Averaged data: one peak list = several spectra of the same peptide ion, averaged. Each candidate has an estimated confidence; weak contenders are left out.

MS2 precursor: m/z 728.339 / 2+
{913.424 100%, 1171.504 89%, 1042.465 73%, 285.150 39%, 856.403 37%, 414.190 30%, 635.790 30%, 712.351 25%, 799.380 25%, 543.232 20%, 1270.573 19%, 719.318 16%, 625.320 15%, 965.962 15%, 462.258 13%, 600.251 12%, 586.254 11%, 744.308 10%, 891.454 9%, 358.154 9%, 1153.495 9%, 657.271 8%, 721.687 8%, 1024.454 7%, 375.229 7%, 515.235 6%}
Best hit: NAVEEGGSSYSSLR (very high, 99%)
PTMs: none
Elemental formula: C59H94N18O25
Theoretical neutral mass: 1454.6638 Da
Cleavages seen: 10 of 13
Explained peaks:
y9: 913.424
y11: 1171.504
y10: 1042.465
b3: 285.150
y8: 856.403
b4: 414.190
y12++: 635.790
y6: 712.351
y7: 799.380
b5: 543.232
y12: 1270.573
precursor-H2O++: 719.318
y5: 625.320
y4: 462.258
b6: 600.251
y11++: 586.254
b8: 744.308
internal VEE: 358.154
y11-H2O: 1153.495
b7: 657.271
y10-H2O: 1024.454
y3: 375.229
a5: 515.235

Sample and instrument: Taxonomy: Zea mays. Fragmented by CID.